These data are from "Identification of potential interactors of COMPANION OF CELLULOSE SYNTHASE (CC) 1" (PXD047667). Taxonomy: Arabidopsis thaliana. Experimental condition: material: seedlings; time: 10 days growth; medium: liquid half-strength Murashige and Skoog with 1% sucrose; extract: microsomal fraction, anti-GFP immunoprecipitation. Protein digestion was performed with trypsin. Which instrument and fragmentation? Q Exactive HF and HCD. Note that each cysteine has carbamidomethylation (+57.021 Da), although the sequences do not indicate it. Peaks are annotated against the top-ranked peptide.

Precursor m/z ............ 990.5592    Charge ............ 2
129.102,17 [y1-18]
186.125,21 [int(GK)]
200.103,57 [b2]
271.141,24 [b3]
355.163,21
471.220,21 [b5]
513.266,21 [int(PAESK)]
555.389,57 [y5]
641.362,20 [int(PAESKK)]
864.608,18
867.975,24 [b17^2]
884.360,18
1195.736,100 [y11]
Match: AQAEAEGKPAESKKPIVVK [90%]
Share of listed intensity explained: 86%; Bond coverage: 6 of 18; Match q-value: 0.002